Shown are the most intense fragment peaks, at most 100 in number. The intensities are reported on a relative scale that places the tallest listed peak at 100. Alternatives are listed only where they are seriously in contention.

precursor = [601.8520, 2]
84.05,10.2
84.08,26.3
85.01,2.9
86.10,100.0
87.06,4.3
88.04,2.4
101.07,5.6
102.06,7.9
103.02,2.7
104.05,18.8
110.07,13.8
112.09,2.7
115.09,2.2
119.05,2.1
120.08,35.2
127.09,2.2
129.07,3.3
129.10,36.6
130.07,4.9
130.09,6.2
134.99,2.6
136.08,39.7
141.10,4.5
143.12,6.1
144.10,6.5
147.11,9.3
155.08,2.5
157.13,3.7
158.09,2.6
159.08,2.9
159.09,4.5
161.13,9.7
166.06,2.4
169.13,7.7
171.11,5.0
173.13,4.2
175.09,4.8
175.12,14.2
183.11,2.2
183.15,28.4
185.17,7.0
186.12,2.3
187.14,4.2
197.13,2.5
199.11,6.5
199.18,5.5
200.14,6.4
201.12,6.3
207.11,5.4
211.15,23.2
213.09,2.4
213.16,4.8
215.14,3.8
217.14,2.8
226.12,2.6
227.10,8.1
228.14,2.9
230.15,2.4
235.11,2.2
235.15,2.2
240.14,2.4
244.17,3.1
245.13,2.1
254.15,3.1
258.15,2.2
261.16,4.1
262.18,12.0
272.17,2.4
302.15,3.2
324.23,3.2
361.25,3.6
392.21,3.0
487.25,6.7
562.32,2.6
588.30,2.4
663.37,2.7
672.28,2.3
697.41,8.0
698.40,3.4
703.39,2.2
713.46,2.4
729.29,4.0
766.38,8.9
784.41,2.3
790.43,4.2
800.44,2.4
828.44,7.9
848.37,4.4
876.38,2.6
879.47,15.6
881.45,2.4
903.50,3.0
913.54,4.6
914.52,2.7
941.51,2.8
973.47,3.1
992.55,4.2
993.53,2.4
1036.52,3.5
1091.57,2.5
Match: IPIICTGLGSTK - 0.85 or another sequence or form - 0.15
Mods: none | Formula: C53H95N13O16S | Calculated mass: 1201.6740 Da | Error: +12.8 ppm | Intensity explained: 39% | Backbone bonds with an ion: 8 of 11 | Protein match: Glutamate synthase (NADPH) large chain (KsCSTR_11170, Q1PYI0) | Organism: Kuenenia stuttgartiensis | Precursor neutral mass: 1201.689 Da | Residues the ladder does not order: I1-P2, G9-T11
Explained peaks: y1 147.11; y4 392.21; y6 562.32; y7 663.37; y8 766.38; y9 879.47; y10 992.55; b2 211.15; b3 324.23; b7 698.40; y1-H2O 129.10; y1-NH3 130.09; y2-H2O 230.15; a2 183.15; internal GLG 228.14; internal LGS-H2O 240.14; internal LGS 258.15; Imm-K-NH3 84.08; Imm-L/I 86.10

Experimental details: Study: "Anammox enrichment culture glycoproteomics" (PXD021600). Species in the dataset: Candidatus Kuenenia stuttgartensis and Candidatus Brocadia sapporoensis. Sample conditions: material: enrichment culture biomass. Peptides were produced with trypsin as the protease. The instrument in this experiment was Q Exactive; ions were fragmented by HCD.